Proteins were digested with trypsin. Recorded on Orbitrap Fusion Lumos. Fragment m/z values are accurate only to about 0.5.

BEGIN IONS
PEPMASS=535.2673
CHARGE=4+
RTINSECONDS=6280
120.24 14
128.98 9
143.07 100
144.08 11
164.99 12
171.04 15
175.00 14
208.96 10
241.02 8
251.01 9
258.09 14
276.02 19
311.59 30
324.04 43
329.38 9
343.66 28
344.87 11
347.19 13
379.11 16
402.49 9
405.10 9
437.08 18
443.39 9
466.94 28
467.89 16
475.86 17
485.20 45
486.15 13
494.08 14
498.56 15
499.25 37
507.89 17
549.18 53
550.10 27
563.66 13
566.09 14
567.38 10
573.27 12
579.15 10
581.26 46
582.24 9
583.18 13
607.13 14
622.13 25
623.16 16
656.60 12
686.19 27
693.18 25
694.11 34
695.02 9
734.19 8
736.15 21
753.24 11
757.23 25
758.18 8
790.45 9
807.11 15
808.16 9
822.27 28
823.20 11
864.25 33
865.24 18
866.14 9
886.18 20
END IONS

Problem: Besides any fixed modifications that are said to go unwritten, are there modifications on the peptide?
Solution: Yes. On the peptide: oxidation on M16.

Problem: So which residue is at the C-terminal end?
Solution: R, that is, arginine.

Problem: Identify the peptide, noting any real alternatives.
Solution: GLDAHLEQIFQEAHGM(+15.99)VAR
How sure: high

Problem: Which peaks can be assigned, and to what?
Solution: 143.07 a2+; 171.04 b2+; 175.00 y1+; 343.66 y6++; 494.08 b5+; 507.89 y9++; 549.18 y5+; 579.15 a6+; 581.26 y10++; 607.13 b6+; 686.19 y6+; 736.15 b7+; 757.23 y7+; 758.18 y7+ 13C; 864.25 b8+; 865.24 b8+ 13C; 886.18 y8+

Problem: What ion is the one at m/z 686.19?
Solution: The peak at m/z 686.19 belongs to y6+, i.e. the last 6 residues (HGMVAR), charge 1+.